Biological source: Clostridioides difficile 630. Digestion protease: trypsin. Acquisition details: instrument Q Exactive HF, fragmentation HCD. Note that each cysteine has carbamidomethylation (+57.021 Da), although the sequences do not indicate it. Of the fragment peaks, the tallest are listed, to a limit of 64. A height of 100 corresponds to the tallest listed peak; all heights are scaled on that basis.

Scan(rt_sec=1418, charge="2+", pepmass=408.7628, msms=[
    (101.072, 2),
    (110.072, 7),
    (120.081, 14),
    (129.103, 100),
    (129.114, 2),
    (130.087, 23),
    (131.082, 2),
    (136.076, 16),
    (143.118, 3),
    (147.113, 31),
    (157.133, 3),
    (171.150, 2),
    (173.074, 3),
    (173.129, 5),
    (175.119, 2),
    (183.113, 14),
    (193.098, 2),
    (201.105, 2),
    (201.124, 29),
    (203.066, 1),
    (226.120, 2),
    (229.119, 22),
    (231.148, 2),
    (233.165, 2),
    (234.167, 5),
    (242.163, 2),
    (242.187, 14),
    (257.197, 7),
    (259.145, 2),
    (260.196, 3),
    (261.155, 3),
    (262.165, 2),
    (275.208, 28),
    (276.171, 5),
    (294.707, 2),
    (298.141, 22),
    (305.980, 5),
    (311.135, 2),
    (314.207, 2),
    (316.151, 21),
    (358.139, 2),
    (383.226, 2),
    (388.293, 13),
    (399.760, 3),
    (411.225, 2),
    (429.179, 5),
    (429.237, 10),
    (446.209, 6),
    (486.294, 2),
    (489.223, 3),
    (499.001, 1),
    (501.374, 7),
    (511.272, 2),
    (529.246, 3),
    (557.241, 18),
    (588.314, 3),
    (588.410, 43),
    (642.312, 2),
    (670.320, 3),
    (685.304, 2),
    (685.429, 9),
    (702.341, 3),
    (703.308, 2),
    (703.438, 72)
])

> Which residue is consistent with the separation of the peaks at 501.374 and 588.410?
Gap: 87.036 | Match: serine (S) | Residue mass: 87.032

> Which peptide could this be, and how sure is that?
  IDSLIKK	good

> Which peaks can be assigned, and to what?
y1-H2O at 129.10; y1-NH3 at 130.09; y1 at 147.11; a2 at 201.12; DS internal at 203.07; b2 at 229.12; IK internal at 242.19; y2-H2O at 257.20; y2 at 275.21; y5^2 at 294.71; b3-H2O at 298.14; SLI internal at 314.21; b3 at 316.15; y3 at 388.29; parent-H2O^2 at 399.76; b4-H2O at 411.23; b4 at 429.24; y4 at 501.37; y5 at 588.41; y6-H2O at 685.43; y6 at 703.44

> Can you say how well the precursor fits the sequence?
From the calculated m/z, 408.7631, an error of -0.7 ppm follows.

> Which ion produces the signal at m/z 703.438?
Identity of m/z 703.438: y6 - the last 6 residues (DSLIKK), charge 1+.

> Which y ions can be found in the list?
y1, y2, y3, y4, y5 and y6.